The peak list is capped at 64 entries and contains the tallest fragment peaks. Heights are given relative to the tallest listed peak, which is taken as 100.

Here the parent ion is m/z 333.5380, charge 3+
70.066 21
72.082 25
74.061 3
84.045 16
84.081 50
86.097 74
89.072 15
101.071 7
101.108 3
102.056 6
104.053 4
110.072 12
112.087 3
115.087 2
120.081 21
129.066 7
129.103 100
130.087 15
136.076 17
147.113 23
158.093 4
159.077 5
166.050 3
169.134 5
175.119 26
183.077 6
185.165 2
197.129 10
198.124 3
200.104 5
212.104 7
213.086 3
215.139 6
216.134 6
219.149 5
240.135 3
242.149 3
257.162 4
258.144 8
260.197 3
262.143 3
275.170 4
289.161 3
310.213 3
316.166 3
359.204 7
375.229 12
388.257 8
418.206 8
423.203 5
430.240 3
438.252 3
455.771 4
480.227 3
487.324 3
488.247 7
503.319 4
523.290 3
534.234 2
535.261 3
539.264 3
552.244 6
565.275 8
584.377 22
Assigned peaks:
147.113  y1
74.061  y1²⁺
275.170  y2
388.257  y3
487.324  y4
584.377  y5
200.104  b2
129.103  y1-H2O
130.087  y1-NH3
257.162  y2-H2O
258.144  y2-NH3
455.771  y8-NH3²⁺
183.077  b2-NH3
310.213  internal PVL
70.066  Imm-P
72.082  Imm-V
84.045  Imm-Q-NH3
84.081  Imm-K-NH3
86.097  Imm-L/I
101.071  Imm-Q
101.108  Imm-K
Suggested sequence: AQSKPVLQK
Confidence: high, 99%
Modifications: none
Molecular formula: C44H79N13O13
Theoretical neutral mass: 997.5920 Da
Intensity explained: 60%
Bond coverage: 6 of 8
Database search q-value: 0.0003
Protein's organism: Mus musculus
Measured neutral mass: 997.592 Da
Order not shown by the fragments: A1-Q2, S3-K4

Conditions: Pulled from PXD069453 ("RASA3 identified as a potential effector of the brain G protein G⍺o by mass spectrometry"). The sample is from Mus musculus. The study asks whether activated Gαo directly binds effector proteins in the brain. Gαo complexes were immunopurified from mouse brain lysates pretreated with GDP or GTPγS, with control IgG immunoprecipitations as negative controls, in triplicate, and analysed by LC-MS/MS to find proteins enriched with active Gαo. Recorded for this sample: material: whole brain lysate immunoprecipitate; treatment: anti-Gαo IP, GDP; dose: 100 µM nucleotide; extract: gel plug in-gel tryptic digest. The protease here was trypsin. The experiment used Q Exactive Plus as its mass spectrometer.